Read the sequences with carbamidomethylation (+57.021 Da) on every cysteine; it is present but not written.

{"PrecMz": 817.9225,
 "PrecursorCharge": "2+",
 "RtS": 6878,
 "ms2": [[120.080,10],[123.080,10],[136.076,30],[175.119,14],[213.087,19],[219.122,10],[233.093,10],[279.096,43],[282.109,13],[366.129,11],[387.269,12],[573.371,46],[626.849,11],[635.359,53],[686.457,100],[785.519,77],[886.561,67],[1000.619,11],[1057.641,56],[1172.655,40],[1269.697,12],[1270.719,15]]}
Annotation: 175.119 -> y1 +R | 387.269 -> y3 +LV | 573.371 -> y5 +SV | 686.457 -> y6 +L | 785.519 -> y7 +V | 886.561 -> y8 +T | 1000.619 -> y9 +N | 1057.641 -> y10 +G | 1172.655 -> y11 +D | 1269.697 -> y12 +P | 635.359 -> y12²⁺ | 279.096 -> b2 +YD | 366.129 -> b3 +S | 626.849 -> y12-NH3²⁺ | 213.087 -> int PD | 136.076 -> imm Y
Peptide: YDSPDGNTVLSVLVR, confident, 99%
Calculated mass: 1633.8312 Da; Cleavages seen: 11 of 14; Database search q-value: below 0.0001; Source protein: PsbP C-terminal domain-containing protein (CHLRE_13g564050v5, A8HRE4); Position in protein: 132-146

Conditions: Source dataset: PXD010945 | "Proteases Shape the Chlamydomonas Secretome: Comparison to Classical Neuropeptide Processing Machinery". The sample is from Chlamydomonas reinhardtii. Sample details: material: soluble secretome of mating gametes; extract: SDS-PAGE gel slice, tryptic digest. Digestion was done with trypsin. The spectra were recorded on Orbitrap Fusion.